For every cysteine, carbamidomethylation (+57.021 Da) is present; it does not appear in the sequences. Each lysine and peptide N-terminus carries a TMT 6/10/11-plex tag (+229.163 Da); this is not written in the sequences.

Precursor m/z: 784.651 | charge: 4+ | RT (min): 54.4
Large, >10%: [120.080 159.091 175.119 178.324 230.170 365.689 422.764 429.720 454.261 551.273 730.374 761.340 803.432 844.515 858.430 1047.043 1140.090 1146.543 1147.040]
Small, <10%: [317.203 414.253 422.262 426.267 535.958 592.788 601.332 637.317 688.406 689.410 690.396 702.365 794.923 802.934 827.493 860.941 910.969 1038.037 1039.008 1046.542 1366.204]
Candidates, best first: {"SHFEQWGTLTDCVVMRDPNTKR": "99%"}
Mods: only the fixed ones
Molecular formula: C130[13C]8H217N37[15N]2O40S2
Share of listed intensity explained: 79%
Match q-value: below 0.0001
Measured neutral mass: 3134.575 Da
Ion assignments: 175.119 (y1 +R), 844.515 (y5), 422.764 (y5^2+), 802.934 (y11^2+), 910.969 (y13^2+ +TD), 1046.542 (y16^2+ +GTL), 317.203 (b1 +S), 454.261 (b2 +H), 601.332 (b3 +F), 730.374 (b4 +E), 365.689 (b4^2+), 858.430 (b5 +Q), 429.720 (b5^2+), 551.273 (b7^2+ +WG), 1146.543 (b17^2+), 827.493 (y5-17), 414.253 (y5-17^2+), 1038.037 (y16-17^2+), 592.788 (b8-18^2+), 426.267 (a2), 120.080 (imm(F)), 159.091 (imm(W)), 230.170 (tag ion), 803.432 (y11^2+ 13C), 1047.043 (y16^2+ 13C), 1147.040 (b17^2+ 13C)

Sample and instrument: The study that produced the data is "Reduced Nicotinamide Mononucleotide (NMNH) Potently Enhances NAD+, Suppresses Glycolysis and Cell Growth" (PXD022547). organism=Homo sapiens. Sample conditions: material: cultured cells. Digestion: trypsin. MS/MS on Orbitrap Fusion Lumos, fragmentation by HCD.